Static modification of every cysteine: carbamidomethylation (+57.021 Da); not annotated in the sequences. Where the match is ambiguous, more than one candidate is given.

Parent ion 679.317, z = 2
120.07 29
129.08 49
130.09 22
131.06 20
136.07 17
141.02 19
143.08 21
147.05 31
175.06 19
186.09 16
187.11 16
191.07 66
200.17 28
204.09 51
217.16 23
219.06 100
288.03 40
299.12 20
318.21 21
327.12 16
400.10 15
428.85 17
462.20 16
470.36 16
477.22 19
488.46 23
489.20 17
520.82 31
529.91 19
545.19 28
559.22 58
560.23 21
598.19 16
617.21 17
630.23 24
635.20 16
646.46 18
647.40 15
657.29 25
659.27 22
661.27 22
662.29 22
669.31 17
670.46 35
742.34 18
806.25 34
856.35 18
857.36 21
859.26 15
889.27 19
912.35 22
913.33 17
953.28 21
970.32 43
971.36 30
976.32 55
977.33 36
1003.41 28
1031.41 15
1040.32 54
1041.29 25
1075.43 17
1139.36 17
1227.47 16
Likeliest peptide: AFVSM(ox)M(ox)NGGNIGK (0.99)
Cleavages seen: 8 of 12; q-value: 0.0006; Measured neutral mass: 1356.619 Da; Residues whose order the peaks leave open: A1-F2, G8-I11
Assignments: 219.06 -> b2 | 191.07 -> a2 | 1040.32 -> y10 | 204.09 -> y2 | 129.08 -> y1-H2O | 670.46 -> p-H2O 2+ | 806.25 -> y8 | 520.82 -> y10 2+ | 147.05 -> y1 | 120.07 -> F immonium | 545.19 -> y6 | 659.27 -> y7 | 953.28 -> y9 | 318.21 -> b3 | 299.12 -> y3-H2O | 477.22 -> y9 2+ | 1139.36 -> y11 | 186.09 -> y2-H2O

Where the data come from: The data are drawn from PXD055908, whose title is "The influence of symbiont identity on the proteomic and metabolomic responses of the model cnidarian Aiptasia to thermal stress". Sampled organism(s): Exaiptasia diaphana. Conditions of this sample: material: host tissue fraction (symbionts removed). Digestion: trypsin. Measured on Orbitrap Fusion Lumos (HCD). Fragments were measured at unit resolution, so match them within 0.5 m/z.